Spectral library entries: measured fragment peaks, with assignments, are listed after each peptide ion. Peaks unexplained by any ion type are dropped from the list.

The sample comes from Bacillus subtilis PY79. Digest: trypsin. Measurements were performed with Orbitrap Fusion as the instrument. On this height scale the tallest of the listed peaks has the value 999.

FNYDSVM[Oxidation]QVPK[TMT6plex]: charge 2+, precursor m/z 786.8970
101.0712 15 imm Q
120.0811 162 imm F
136.0757 49 imm Y
230.1708 187 cleaved tag
234.1243 22 a2+
245.0927 42 b2-NH3+
250.1192 27 internal NY-CO
262.1194 129 b2+
276.1021 54 internal M[Oxidation]Q
278.1144 28 internal NY
279.0982 24 internal YD
284.1251 25 internal DSV-H2O
302.1354 14 internal DSV
348.1204 27 internal YDS-H2O
366.1306 17 internal YDS
375.1709 35 internal VM[Oxidation]Q
376.2769 170 y1+
393.1417 20 internal NYD
408.1564 17 b3-NH3+
449.1736 13 internal DSVM[Oxidation]
473.3301 999 y2+
572.3990 91 y3+
683.4337 48 y4-NH3+
700.4581 33 y4+
783.4955 96 y5-CH4SO+
847.4934 26 y5+
882.5630 14 y6-CH4SO+
969.5969 15 y7-CH4SO+
ID confidence: 99%

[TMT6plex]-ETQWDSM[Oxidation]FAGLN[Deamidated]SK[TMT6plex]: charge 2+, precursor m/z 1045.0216
159.0916 34 imm W
230.1705 999 cleaved tag
331.2185 201 a1+
359.2135 375 b1+
376.2766 361 y1+
432.2663 100 a2+
460.2617 236 b2+
463.3088 724 y2+
560.3258 216 a3+
570.3101 46 b3-H2O+
578.3368 136 y3+
588.3205 438 b3+
691.4234 35 y4+
746.4066 226 a4+
748.4412 232 y5+
774.4023 116 b4+
819.4794 153 y6+
889.4272 507 b5+
948.4657 52 a6+
958.4485 45 b6-H2O+
966.5460 116 y7+
976.4594 168 b6+
1049.5828 50 y8-CH4SO+
1059.4977 78 b7-CH4SO+
1136.6173 104 y9-CH4SO+
1251.6370 30 y10-CH4SO+
ID confidence: 99%

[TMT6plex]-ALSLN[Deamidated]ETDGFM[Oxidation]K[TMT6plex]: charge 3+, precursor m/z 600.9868
102.0552 90 imm E
120.0810 454 imm F
199.0717 44 internal TD-H2O
217.0824 175 internal TD
229.1188 46 internal LN[Deamidated]
230.1708 444 cleaved tag
245.0774 93 internal N[Deamidated]E
273.2130 113 a1+
274.1038 58 internal TDG
301.2081 339 b1+
376.2766 795 y1+
386.2977 85 a2+
414.2924 394 b2+
459.3139 999 y2-CH4SO+
473.3297 119 a3+
483.3141 233 b3-H2O+
501.3246 886 b3+
523.3123 625 y2+
586.4142 153 a4+
596.3984 185 b4-H2O+
606.3829 260 y3-CH4SO+
614.4086 509 b4+
663.4042 347 y4-CH4SO+
670.3810 147 y3+
727.4025 105 y4+
729.4359 952 b5+
778.4314 204 y5-CH4SO+
830.4834 105 a6+
842.4303 68 y5+
858.4783 472 b6+
879.4792 105 y6-CH4SO+
1074.5511 134 b8+
1131.5732 165 b9+
ID confidence: 99%